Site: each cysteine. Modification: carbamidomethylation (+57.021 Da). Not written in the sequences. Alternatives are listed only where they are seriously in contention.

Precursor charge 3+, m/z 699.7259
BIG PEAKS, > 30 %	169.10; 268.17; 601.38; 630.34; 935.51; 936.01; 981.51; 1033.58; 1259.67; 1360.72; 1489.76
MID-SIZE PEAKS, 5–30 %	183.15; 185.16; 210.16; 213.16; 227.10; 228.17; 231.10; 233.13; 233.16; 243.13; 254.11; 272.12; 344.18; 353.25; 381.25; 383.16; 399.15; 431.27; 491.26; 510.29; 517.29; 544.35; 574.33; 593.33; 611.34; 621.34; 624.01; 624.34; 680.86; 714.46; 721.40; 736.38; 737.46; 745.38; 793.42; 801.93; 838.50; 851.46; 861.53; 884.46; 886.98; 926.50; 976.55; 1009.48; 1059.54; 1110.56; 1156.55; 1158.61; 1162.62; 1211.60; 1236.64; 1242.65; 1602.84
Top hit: KVPAVIETPEGDFIGIRQK
Certainty: very high, 99%
Theoretical neutral mass: 2096.1630 Da | Precursor error: -3.4 ppm | Explained intensity: 78% | Bonds covered: 15 of 18 | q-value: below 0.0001 | Source protein: Dihydrolipoamide acetyltransferase component of pyruvate dehydrogenase complex (Fjoh_4988, A5F9X8) | Residues: 396-414 | Measured neutral mass: 2096.156 Da
Interpreted peaks: y3 (431.27), y4 (544.35), y5 (601.38), y6 (714.46), y7 (861.53), y8 (976.55), y9 (1033.58), y9 2+ (517.29), y10 (1162.62), y11 (1259.67), y11 2+ (630.34), y12 (1360.72), y12 2+ (680.86), y13 (1489.76), y13 2+ (745.38), y14 (1602.84), y14 2+ (801.93), y15 2+ (851.46), y16 2+ (886.98), y17 2+ (935.51), y17 3+ (624.01), b2 (228.17), b7 (737.46), b8 (838.50), b12 (1236.64), y11-NH3 (1242.65), y11-H2O 2+ (621.34), y13-H2O 2+ (736.38), y17-H2O 2+ (926.50), b2-H2O (210.16), internal-PA (169.10), internal-VI-CO (185.16), internal-VI (213.16), internal-PE (227.10), internal-ET (231.10), internal-IE (243.13), internal-VPA (268.17), internal-IET (344.18), internal-PAVI (381.25), internal-PEGD (399.15), internal-PAVIE (510.29), internal-PAVIET (611.34), y17 3+ iso1 (624.34), y17 2+ iso1 (936.01)

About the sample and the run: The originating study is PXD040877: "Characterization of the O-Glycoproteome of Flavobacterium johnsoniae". The specimen is from Flavobacterium johnsoniae UW101. The sample: strain: UW101; extract: SDS-PAGE gel bands, trypsin digest. The protein sample was treated with trypsin for digestion. Instrument used: Orbitrap Fusion Lumos.